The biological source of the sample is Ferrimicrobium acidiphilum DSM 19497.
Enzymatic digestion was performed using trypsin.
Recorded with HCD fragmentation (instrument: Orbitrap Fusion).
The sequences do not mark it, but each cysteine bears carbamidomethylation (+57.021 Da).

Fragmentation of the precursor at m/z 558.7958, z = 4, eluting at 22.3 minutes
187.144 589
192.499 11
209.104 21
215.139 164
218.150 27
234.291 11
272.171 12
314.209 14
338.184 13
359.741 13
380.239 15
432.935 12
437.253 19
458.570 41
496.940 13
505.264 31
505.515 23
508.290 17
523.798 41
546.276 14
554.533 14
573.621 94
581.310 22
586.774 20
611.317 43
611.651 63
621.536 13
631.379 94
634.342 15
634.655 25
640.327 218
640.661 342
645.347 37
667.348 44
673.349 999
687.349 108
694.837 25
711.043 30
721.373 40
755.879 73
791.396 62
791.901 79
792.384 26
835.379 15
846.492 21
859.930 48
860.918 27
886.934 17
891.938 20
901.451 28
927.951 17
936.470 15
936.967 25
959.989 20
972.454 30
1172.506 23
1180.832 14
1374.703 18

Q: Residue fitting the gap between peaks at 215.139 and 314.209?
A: It works out to 99.070, which fits valine (V) (residue mass 99.068).

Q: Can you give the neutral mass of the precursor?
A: Subtract 1.00728 from the m/z and multiply the result by 4: 2231.154 Da.

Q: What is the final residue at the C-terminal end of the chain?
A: Lysine, symbol K.

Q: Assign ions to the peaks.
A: 218.150 y2 +AK, 631.379 y7, 380.239 y8++ +K, 523.798 y11++ +EAS, 581.310 y12++ +D, 687.349 y14++ +PD, 458.570 y14+++, 755.879 y15++ +H, 791.396 y16++ +A, 859.930 y17++ +H, 573.621 y17+++, 611.317 y18+++ +I, 959.989 y19++ +S, 640.327 y19+++, 673.349 y20+++ +V, 505.264 y20++++, 711.043 y21+++ +I, 215.139 b2 +TI, 314.209 b3 +V, 634.655 b19+++, 891.938 b18-H2O++, 187.144 a2, 209.104 internal HA, 338.184 internal SIH, 437.253 internal VSIH, 505.515 y20++++ isotope, 611.651 y18+++ isotope, 640.661 y19+++ isotope, 791.901 y16++ isotope

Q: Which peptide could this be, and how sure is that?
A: TIVSIHAHPDDEASKGAATIAK (confident, 99%)